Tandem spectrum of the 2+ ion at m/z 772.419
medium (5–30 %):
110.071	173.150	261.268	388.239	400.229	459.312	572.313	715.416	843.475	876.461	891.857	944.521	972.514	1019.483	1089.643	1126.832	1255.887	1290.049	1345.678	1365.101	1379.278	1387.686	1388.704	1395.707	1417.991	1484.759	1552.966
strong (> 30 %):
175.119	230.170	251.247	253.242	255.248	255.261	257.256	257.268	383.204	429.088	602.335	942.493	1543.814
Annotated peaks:
y1 +R 175.12
y4 +PAG 400.23
y6 +AT 572.31
y9 +LQE 942.49
b2 +[TMT6plex]-TG 388.24
b4 +VD 602.34
b5 +L 715.42
b6 +Q 843.48
b7 +E 972.51
y4-NH3 383.20
a3 459.31
a7 944.52
precursor 1543.81
tag ion 230.17
Sequence: [TMT6plex]-TGVDLQEATPAGR, probability 0.99
Chemical formula: C62[13C]4H111N18[15N]O23 | Theoretical neutral mass: 1542.8205 Da | Bond coverage: 7 of 12 | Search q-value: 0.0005 | Protein's organism: Cyprinodon variegatus | Observed mass: 1542.823 Da

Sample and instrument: Taxonomy: Cyprinodon variegatus. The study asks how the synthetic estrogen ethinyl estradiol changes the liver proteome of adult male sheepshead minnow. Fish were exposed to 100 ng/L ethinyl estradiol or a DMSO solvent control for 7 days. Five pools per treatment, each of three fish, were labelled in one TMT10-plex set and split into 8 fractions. Experimental condition: run type: fraction series; material: liver; sex: male; TMT mix: 5 ethinyl estradiol 100 ng/L pools and 5 solvent control (DMSO) pools; time: 7 days exposure. enzyme=trypsin. The mass spectrometer was LTQ Orbitrap Elite.